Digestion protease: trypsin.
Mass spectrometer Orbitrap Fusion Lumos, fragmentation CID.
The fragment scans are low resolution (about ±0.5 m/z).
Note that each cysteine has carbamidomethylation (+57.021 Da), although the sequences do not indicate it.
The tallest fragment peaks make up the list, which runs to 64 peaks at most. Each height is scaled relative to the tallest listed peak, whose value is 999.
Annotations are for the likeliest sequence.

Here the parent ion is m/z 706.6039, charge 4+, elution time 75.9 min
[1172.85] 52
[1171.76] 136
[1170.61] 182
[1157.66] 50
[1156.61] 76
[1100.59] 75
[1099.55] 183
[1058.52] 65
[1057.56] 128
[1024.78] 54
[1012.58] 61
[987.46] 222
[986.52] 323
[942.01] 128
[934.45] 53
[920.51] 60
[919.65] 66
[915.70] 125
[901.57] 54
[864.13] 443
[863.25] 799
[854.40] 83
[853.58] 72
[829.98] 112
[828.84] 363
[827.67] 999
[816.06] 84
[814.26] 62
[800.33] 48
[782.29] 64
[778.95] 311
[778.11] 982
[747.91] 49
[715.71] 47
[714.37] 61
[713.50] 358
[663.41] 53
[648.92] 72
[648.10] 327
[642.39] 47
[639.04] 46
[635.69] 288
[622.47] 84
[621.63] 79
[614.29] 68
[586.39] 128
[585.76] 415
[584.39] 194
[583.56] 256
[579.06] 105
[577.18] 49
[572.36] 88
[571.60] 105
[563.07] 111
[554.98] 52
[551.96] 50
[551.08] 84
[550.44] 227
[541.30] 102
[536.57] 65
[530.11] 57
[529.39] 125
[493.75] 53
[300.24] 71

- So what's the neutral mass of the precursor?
  Result 2822.386 Da; calc: (m/z − 1.00728) × 4.

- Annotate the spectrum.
  y16^2+	827.67
y15^2+	778.11
y17^2+	863.25
b10^2+	585.76
y14^2+	713.50
y13^2+	648.10
b8	986.52
b11^2+	635.69
y12^2+ or y5	583.56
b9^2+	550.44
b8 13C	987.46
b9	1099.55
b10	1170.61
b10 13C	1171.76
b22^2+	1156.61
b9 13C	1100.59
y8	853.58
b2	300.24
y18^2+	919.65
b8^2+	493.75
y11^2+	554.98
b6	800.33

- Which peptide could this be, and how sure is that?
  WIHDTFDALAVEMEGAALAQAASHLR 99%

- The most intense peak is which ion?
  m/z 827.67 is due to y16^2+, that is, the last 16 residues (VEMEGAALAQAASHLR), charge 2+.